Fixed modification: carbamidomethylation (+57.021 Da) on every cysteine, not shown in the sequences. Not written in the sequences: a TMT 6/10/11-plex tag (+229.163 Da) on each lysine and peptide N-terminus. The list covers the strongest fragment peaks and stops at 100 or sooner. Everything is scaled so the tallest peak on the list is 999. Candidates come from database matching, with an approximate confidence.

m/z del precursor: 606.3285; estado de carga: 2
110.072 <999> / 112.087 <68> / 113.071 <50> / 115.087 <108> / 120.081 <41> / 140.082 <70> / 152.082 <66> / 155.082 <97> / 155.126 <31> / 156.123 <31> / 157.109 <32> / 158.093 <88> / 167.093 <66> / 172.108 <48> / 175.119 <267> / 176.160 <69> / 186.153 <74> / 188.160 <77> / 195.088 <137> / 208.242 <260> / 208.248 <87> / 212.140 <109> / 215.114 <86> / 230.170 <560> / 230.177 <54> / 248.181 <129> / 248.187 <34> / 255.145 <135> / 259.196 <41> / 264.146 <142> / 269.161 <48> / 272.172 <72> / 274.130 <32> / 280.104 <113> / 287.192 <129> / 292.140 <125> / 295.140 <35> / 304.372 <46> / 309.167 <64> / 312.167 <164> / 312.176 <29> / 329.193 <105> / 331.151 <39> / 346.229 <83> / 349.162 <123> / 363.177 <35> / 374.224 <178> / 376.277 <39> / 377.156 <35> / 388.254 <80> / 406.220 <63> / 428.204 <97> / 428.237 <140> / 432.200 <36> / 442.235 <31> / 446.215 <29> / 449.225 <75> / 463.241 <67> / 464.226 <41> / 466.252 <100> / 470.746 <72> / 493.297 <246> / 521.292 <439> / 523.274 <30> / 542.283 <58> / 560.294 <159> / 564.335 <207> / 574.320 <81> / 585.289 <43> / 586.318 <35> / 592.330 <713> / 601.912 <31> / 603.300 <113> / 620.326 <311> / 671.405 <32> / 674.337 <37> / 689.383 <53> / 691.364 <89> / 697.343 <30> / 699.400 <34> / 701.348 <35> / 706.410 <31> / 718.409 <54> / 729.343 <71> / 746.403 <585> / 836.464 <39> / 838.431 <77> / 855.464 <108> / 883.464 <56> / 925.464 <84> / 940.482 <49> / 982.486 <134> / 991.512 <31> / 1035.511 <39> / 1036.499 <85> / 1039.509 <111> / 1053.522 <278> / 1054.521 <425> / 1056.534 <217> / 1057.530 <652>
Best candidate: GSFAPGHGPR, high, 99%
PTMs: only the fixed ones
Cleavages seen: 9 of 9
Species: Homo sapiens
Order not fixed by the main ion series: none
Assignments: 110.07 [Imm-H], 112.09 [Imm-R-NH3], 120.08 [Imm-F], 155.08 [int. PG], 157.11 [y1-H2O], 158.09 [y1-NH3], 167.09 [int. GH-CO], 175.12 [y1], 195.09 [int. GH], 230.17 [intact tag], 255.15 [y2-NH3], 259.20 [a1], 272.17 [y2], 287.19 [b1], 292.14 [int. PGH], 312.17 [y3-NH3], 329.19 [y3], 346.23 [a2], 349.16 [int. PGHG], 363.18 [int. APGH], 374.22 [b2], 442.24 [b7++], 446.22 [int. PGHGP], 449.23 [y4-NH3], 466.25 [y4], 470.75 [b8++], 493.30 [a3], 521.29 [b3], 523.27 [y5], 564.34 [a4], 574.32 [b4-H2O], 592.33 [b4], 603.30 [y6-NH3], 620.33 [y6], 674.34 [y7-NH3], 689.38 [b5], 691.36 [y7], 718.41 [a6], 746.40 [b6], 838.43 [y8], 855.46 [a7], 883.46 [b7], 925.46 [y9], 940.48 [b8]

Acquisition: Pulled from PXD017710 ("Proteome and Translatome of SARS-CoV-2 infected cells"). The sample derives from Homo sapiens. Conditions of this sample: run type: fraction series; material: cells; fraction: 8. Protease used: trypsin. The peptide ions were fragmented by HCD; the mass spectrometer was Q Exactive HF.